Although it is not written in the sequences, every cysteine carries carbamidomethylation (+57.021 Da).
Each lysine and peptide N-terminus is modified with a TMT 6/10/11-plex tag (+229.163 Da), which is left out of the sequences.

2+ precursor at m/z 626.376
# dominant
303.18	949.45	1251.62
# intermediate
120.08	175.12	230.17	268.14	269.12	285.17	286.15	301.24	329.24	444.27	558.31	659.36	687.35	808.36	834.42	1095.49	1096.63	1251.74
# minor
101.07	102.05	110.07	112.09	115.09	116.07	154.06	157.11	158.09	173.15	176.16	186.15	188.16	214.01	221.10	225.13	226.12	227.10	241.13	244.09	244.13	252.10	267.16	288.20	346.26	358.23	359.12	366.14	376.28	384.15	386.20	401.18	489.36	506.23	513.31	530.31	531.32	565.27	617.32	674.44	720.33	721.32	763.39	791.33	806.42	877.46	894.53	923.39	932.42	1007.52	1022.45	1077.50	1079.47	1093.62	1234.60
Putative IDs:
- QGYGQIK: 0.90
Modifications: only the fixed ones
Elemental formula: C51[13C]8H96N12[15N]2O15
Calculated monoisotopic mass: 1250.7389 Da
Share of listed intensity explained: 12%
Species: Homo sapiens
Neutral mass: 1250.737 Da
Residues whose order the peaks leave open: G2-Y3, G4-Q5
Annotation:
230.17: intact tag
1251.74: parent
376.28: y1
358.23: b1
763.39: b5
894.53: y6
101.07: Q immonium
617.32: b4-H2O
674.44: y4
489.36: y2

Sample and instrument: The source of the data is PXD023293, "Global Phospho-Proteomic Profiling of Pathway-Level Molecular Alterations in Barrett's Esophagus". Biological source: Homo sapiens. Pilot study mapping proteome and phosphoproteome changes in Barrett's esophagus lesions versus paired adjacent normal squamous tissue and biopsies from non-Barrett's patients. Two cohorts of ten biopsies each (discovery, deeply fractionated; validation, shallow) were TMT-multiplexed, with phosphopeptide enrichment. Recorded for this sample: material: esophageal biopsy; multiplexed: Barrett's esophagus, paired adjacent normal and non-Barrett's control biopsies. The enzyme used for digestion was trypsin. The mass spectrometer used for acquisition was Q Exactive HF-X. The software merged each recognised isotope cluster into one peak at charge 1.